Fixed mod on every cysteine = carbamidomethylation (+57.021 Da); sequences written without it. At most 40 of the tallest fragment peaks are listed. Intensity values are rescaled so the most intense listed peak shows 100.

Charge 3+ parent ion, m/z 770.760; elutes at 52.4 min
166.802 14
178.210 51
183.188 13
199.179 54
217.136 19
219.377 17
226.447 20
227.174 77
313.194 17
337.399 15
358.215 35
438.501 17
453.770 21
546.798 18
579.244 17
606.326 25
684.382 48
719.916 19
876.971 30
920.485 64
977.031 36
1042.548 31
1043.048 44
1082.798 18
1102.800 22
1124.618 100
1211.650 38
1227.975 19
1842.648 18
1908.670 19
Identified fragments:
1124.618  y11
227.174  b2
920.485  y18²⁺
199.179  a2
684.382  y6
1043.048  y20²⁺ 13C
1211.650  y12
977.031  y19²⁺
358.215  b3
1042.548  y20²⁺
876.971  y17²⁺
606.326  y12²⁺
Sequence: ILMLSSNNILSPASGKPLAMPR
Probability: 90%
Modifications: none; Explained intensity: 62%; Bonds covered: 7 of 21; Protein's organism: Mycolicibacterium smegmatis; Order not shown by the fragments: S6-L10, P12-K16, P17-R22

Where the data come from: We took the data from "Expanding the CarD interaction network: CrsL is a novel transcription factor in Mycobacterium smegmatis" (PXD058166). The analysed material came from Mycolicibacterium smegmatis. FLAG pull-downs were used to find interaction partners of the essential transcription factor CarD and of ApeB in Mycobacterium smegmatis. Eluates from CarD-FLAG, ApeB-FLAG and untagged wild-type strains were analysed at exponential and stationary growth phase, one run each. Sample conditions: material: cells; genotype: ApeB-FLAG; treatment: anhydrotetracycline induction; dose: 10 ng/mL anhydrotetracycline; time: exponential phase (6 h); medium: Middlebrook 7H9 with 0.2% glycerol and 0.05% Tween 80; extract: anti-FLAG immunoprecipitation eluate. enzyme=trypsin. Measured on Orbitrap Fusion Lumos (HCD).